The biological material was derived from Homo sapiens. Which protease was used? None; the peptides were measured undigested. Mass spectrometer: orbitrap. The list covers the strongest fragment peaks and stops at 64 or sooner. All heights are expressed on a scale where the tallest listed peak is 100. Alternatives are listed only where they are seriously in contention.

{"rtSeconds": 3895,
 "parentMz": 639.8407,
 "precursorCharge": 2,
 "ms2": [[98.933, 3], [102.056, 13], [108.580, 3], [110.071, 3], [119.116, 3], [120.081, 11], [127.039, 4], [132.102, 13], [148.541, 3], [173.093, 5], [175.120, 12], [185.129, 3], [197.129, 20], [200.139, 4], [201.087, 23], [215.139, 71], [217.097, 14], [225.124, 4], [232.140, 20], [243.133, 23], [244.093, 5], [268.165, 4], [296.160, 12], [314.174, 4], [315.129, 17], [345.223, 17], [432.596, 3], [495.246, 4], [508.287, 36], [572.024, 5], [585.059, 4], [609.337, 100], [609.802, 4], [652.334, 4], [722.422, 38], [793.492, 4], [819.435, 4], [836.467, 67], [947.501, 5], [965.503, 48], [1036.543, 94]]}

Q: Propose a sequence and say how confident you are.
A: {"ELAENITYLGR": "confident, 99%"}

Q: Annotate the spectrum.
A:
m/z 175.120: y1+
m/z 232.140: y2+
m/z 345.223: y3+
m/z 508.287: y4+
m/z 609.337: y5+
m/z 722.422: y6+
m/z 836.467: y7+
m/z 965.503: y8+
m/z 1036.543: y9+
m/z 243.133: b2+
m/z 314.174: b3+
m/z 819.435: y7-NH3+
m/z 947.501: y8-H2O+
m/z 225.124: b2-H2O+
m/z 296.160: b3-H2O+
m/z 652.334: b6-H2O+
m/z 102.056: a1+
m/z 215.139: a2+
m/z 173.093: int AE-CO
m/z 185.129: int LA
m/z 201.087: int AE
m/z 244.093: int EN
m/z 315.129: int AEN

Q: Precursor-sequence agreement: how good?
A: The m/z should be 639.8381 in theory, so the error is +4.1 ppm.